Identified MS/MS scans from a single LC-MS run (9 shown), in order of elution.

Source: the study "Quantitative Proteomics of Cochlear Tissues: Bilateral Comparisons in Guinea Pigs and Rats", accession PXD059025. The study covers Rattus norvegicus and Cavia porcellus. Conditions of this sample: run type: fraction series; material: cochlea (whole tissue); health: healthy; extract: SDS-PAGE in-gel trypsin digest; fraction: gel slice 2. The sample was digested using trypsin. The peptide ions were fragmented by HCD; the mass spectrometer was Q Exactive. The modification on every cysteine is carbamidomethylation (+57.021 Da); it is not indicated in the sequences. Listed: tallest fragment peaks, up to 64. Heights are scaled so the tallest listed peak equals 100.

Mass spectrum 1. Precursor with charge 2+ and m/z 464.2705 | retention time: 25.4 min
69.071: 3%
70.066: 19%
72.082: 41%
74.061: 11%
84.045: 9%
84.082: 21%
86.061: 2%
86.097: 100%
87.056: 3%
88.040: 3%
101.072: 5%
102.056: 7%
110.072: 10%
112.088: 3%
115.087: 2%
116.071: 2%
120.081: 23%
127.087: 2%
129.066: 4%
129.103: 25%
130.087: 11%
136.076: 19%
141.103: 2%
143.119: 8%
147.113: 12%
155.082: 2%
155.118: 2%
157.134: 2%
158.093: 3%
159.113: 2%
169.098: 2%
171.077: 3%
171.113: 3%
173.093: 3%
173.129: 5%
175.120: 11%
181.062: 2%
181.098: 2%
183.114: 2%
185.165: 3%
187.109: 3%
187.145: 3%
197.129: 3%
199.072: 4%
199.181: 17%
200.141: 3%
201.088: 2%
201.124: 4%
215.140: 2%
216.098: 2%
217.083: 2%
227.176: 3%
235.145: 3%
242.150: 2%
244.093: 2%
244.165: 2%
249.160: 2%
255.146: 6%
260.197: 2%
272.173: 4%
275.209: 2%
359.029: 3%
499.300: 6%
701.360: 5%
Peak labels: imm. P 70.066; imm. L/I 86.097; imm. N 87.056; imm. D 88.040; imm. R-17 112.088; y1-17 158.093; y1 175.120; a2 199.181; b2 227.176; y2-17 255.146; y2 272.173; y4 499.300; y6 701.360
Likeliest peptide: ILSDLNPR, probability 95%
Molecular formula: C40H70N12O13 | Theoretical neutral mass: 926.5185 Da | Protein match: Inter-alpha-trypsin inhibitor heavy chain 4 (ITIH4, H0UTK9) | Position in protein: 292-299 | Residues whose order the peaks leave open: S3-D4, L5-N6

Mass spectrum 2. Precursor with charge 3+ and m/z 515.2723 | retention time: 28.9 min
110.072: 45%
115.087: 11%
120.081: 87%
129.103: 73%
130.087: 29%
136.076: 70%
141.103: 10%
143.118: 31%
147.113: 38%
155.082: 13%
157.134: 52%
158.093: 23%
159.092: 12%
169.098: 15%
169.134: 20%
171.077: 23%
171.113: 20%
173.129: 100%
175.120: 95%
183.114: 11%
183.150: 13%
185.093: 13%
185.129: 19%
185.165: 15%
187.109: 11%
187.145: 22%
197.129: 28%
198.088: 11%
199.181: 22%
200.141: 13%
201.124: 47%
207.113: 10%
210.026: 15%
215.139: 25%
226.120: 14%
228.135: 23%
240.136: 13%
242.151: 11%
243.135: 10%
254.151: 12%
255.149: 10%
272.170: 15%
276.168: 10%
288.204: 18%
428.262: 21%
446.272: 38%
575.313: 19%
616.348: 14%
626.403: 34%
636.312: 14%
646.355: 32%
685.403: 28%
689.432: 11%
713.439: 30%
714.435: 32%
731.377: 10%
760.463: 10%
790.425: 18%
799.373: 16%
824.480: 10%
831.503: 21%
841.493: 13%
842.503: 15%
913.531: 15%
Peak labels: imm. H 110.072; imm. Y 136.076; a2 143.118; y1-17 158.093; b2 171.113; y1 175.120; a3 200.141; b3 228.135; y2 276.168; y4-18 428.262; y4 446.272; y5 575.313; b7 636.312; y6 646.355; b8 799.373
Likeliest peptide: IGGHAAEYVAEGLTR, probability 99%
Molecular formula: C67H106N20O22 | Theoretical neutral mass: 1542.7791 Da | Protein match: Hemoglobin subunit alpha (HBA, P01947) | Position in protein: 18-32 | Residues whose order the peaks leave open: I1-G2, H4-E7, G12-L13

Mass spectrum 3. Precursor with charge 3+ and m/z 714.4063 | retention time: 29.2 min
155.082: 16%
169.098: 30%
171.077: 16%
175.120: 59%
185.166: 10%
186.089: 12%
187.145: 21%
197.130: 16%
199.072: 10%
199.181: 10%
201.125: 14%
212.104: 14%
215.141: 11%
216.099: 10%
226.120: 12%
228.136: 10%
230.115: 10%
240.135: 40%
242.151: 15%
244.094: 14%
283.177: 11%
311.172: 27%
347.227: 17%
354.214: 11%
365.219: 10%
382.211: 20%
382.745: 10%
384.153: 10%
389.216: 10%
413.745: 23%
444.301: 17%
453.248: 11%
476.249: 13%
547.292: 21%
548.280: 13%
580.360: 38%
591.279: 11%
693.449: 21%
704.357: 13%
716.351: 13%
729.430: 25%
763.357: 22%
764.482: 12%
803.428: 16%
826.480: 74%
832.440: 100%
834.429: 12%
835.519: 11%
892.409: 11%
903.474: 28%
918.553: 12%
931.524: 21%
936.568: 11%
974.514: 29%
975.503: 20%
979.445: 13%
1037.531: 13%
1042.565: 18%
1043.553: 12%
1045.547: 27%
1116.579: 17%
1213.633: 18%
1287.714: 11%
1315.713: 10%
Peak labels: y1 175.120; internal AVG 228.136; internal GIA 242.151; b7^2+ 347.227; y6^2+ 365.219; b8^2+ 382.745; y7^2+ 413.745; b6 580.360; b7 693.449; y6 729.430; b8 764.482; y7 826.480; b9 835.519; b10-18 918.553; b10 936.568; y9 1042.565; a13 1287.714; b13 1315.713
Likeliest peptide: RVPAVGIAATYSEPPKETVR, probability 90%
Molecular formula: C95H157N27O29 | Theoretical neutral mass: 2140.1641 Da | Residues whose order the peaks leave open: R1-G6, S12-E13, P15-V19

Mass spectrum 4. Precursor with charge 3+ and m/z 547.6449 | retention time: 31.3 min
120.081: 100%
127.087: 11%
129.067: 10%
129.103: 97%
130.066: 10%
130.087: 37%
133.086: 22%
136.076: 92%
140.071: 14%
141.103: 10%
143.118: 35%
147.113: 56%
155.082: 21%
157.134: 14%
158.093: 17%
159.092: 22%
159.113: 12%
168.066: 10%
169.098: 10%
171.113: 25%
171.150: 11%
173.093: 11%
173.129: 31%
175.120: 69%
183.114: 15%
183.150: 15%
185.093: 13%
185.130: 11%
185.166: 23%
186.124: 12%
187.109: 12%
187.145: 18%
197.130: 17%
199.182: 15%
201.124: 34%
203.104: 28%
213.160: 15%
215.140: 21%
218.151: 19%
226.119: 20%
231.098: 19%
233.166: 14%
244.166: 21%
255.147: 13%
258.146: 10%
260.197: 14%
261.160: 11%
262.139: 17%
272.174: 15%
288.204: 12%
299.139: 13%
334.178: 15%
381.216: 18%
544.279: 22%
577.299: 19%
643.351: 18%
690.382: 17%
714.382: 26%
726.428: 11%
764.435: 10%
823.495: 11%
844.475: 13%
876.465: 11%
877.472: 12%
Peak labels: y1-18 129.103; y1-17 130.087; imm. Y 136.076; y1 147.113; b2-17 169.098; b2 186.124; y2-17 201.124; y2 218.151; b3-17 226.119; internal AVY 334.178; y3 381.216; y4 544.279; y5 643.351; y6 714.382
Likeliest peptide: GKGQGTLSVVAVYYAK, probability 90%
Molecular formula: C75H121N19O22 | Theoretical neutral mass: 1639.8934 Da | Protein match: Complement C3 (C3, P12387) | Position in protein: 1341-1356 | Residues whose order the peaks leave open: G1-K2, G3-V10

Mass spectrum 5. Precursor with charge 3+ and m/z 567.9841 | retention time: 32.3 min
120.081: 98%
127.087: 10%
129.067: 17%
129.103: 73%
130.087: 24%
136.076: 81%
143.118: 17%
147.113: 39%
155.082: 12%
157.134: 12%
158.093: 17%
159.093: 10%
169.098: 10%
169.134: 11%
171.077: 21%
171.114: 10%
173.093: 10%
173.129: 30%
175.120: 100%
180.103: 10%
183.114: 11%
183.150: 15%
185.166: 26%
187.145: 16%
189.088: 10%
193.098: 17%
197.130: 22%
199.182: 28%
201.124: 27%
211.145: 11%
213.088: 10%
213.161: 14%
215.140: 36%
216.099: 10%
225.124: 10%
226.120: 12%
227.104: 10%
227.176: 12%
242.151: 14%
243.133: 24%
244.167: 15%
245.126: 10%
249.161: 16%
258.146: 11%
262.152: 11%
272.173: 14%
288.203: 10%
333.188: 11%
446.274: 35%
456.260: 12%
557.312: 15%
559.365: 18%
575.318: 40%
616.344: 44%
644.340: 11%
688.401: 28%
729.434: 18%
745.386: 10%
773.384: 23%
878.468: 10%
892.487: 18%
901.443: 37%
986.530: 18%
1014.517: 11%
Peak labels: y1-17 158.093; y1 175.120; y2-17 245.126; y2 262.152; y3 333.188; y4 446.274; b4 456.260; y5-18 557.312; y5 575.318; a6 616.344; b6 644.340; y6 688.401; a7 745.386; b7 773.384; b8 901.443
Likeliest peptide: ARVESTEQLIEIASR, probability 99%
Molecular formula: C71H124N22O26 | Theoretical neutral mass: 1700.9057 Da | Protein match: Laminin subunit gamma-1 (LAMC1, H0VBS9) | Position in protein: 1084-1098 | Residues whose order the peaks leave open: A1-E4, S5-T6

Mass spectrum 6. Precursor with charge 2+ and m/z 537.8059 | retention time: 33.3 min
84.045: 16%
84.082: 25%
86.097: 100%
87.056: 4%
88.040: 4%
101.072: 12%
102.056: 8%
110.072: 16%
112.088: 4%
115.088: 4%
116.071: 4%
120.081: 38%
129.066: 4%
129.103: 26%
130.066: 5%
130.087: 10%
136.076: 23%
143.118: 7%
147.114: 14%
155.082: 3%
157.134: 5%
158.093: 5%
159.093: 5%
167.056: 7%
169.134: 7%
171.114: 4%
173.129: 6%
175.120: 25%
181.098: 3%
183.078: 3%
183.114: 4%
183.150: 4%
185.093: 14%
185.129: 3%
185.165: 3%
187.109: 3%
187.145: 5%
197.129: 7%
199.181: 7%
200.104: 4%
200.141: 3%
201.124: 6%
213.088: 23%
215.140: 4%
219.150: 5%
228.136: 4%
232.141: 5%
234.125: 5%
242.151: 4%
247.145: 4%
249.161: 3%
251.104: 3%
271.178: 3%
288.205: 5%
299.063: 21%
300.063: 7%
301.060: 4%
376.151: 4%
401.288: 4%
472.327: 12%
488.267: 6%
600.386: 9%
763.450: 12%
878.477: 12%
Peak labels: imm. Q-17 84.045; imm. L/I 86.097; imm. D 88.040; imm. Q 101.072; imm. R-17 112.088; imm. Y 136.076; y1-17 158.093; a2 169.134; y1 175.120; b2 197.129; y2-17 271.178; y2 288.205; internal PDY 376.151; y3 401.288; y4 472.327; y8^2+ 488.267; y5 600.386; y6 763.450; y7 878.477
Likeliest peptide: VPDYQALLR, probability 99%
Molecular formula: C49H79N13O14 | Theoretical neutral mass: 1073.5869 Da | Protein match: VWFA domain-containing protein (Col6a1, A0A286XF06) | Position in protein: 926-934 | Residues whose order the peaks leave open: none

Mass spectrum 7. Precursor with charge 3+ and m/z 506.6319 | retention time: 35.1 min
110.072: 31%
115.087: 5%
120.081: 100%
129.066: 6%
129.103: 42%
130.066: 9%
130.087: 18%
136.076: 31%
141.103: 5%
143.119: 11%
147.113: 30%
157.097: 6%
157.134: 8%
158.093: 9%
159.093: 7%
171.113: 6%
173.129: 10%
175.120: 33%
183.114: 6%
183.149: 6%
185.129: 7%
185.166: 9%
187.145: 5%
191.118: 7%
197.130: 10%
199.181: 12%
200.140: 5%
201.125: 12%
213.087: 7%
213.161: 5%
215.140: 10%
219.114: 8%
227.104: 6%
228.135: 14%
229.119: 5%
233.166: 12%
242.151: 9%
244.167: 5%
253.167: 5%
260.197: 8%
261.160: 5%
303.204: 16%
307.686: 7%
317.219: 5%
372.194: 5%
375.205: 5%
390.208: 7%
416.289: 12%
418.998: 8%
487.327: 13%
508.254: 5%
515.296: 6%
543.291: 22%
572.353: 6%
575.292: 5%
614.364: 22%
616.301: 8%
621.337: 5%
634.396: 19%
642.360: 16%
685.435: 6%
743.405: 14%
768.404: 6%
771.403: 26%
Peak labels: imm. F 120.081; y1-18 129.103; y1-17 130.087; y1 147.113; b3-18^2+ 191.118; internal AIG 242.151; y5^2+ 244.167; b2-17 253.167; y3 303.204; y4 416.289; y5 487.327; a5 515.296; b5 543.291; a6 614.364; y6 634.396; b6 642.360; a7 743.405; b7 771.403
Likeliest peptide: LRESGVELFAIGVK, probability 99%
Molecular formula: C69H116N18O20 | Theoretical neutral mass: 1516.8613 Da | Protein match: Collagen alpha-1(XIV) chain (COL14A1, A0A286XTG1) | Position in protein: 283-296 | Residues whose order the peaks leave open: L1-G5, G12-V13

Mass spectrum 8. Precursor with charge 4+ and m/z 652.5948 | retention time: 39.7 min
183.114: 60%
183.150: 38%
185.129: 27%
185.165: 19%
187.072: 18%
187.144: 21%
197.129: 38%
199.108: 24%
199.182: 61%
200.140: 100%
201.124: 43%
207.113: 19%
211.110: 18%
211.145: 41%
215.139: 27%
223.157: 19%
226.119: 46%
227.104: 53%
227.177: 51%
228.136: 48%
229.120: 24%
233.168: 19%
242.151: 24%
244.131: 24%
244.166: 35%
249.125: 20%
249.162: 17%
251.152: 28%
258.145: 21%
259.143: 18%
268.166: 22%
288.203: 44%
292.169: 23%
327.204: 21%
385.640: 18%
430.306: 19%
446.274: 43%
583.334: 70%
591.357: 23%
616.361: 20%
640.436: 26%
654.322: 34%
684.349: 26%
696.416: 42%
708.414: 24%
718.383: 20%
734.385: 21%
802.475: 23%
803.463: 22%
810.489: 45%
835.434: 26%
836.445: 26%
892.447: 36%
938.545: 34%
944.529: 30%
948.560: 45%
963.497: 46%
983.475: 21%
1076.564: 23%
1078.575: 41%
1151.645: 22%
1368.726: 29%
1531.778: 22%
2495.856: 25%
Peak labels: a2 200.140; b2-17 211.110; b2 228.136; internal GAL 242.151; y2-17 259.143; y5^2+ 292.169; b3 327.204; y4 446.274; y5 583.334; y6 696.416; y8 938.545; b10 1076.564; y12 1368.726; y13 1531.778
Likeliest peptide: NLVWNAGALHYSDEVEIIHGLTR, probability 90%
Molecular formula: C117H179N33O35 | Theoretical neutral mass: 2606.3241 Da | Protein match: VWFA domain-containing protein (Col6a1, A0A286XF06) | Position in protein: 83-105 | Residues whose order the peaks leave open: N1-L2, W4-H10, S12-V15, E16-I17, G20-R23

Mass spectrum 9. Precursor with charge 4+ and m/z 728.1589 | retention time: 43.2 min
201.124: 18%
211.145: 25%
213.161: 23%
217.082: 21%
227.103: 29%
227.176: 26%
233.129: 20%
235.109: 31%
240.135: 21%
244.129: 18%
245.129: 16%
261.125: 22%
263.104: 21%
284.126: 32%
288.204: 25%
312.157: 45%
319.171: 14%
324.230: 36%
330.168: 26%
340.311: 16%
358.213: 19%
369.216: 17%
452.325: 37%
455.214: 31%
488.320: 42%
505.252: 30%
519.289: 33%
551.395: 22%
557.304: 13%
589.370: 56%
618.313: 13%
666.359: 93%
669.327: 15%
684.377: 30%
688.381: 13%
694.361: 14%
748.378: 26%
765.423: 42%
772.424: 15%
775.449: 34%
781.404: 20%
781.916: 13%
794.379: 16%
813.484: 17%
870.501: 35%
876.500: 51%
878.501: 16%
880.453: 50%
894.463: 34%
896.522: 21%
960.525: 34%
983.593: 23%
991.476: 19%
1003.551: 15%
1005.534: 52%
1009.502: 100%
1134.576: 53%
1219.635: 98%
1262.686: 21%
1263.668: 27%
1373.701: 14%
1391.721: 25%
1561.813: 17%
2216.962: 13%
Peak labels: b2 217.082; internal PEG 284.126; y2 288.204; b3-18 312.157; internal PLL 324.230; b3 330.168; internal IIKP 452.325; internal VEPE 455.214; y4 488.320; y5 589.370; y13-18^2+ 772.424; y6 775.449; y13^2+ 781.404; y7 876.500; y15^2+ 894.463; y8 1005.534; y9 1134.576; y10 1262.686; y11-18 1373.701; y11 1391.721; y13 1561.813
Likeliest peptide: DTIIKPLLVEPEGIEKEETWTSLIR, probability 99%
Molecular formula: C132H217N31O42 | Theoretical neutral mass: 2908.5797 Da | Residues whose order the peaks leave open: D1-T2, I4-E10, P11-E12, G13-I14, S22-L23, I24-R25